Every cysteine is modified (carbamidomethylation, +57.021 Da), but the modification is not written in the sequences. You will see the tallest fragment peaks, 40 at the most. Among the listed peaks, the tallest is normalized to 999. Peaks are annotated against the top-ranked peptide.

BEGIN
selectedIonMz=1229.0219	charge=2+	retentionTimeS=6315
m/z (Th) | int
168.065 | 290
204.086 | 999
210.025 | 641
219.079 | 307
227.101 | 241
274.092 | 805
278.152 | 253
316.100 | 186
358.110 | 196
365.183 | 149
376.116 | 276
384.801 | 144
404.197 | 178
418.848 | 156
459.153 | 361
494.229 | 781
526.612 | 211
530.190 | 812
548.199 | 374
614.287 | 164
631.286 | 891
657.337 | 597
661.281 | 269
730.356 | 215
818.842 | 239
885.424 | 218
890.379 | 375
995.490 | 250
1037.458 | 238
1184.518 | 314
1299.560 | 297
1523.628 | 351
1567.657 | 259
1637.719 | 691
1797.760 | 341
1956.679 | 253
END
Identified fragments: a2 = 219.08, y2 = 278.15, b3-H2O = 358.11, b3 = 376.12, b4-H2O = 459.15, y4 = 494.23, b5-H2O = 530.19, b5 = 548.20, y5 = 631.29, b6 = 661.28, y6 = 730.36, y7 = 890.38, y8 = 1037.46, y9 = 1184.52, y10 = 1299.56, y12 = 1523.63, b13 = 1567.66
Assignment: DMETALCLSHDFFCVHSEMK (prob. 99%)
PTMs: only the fixed ones; Monoisotopic mass: 2456.0269 Da; Mass error: +1.0 ppm; Explained intensity: 49%; Observed mass: 2456.029 Da

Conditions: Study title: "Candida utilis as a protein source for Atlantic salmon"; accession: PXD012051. Source organism: Salmo salar. The sample: material: blood plasma. Digest: trypsin. Instrument: Q Exactive.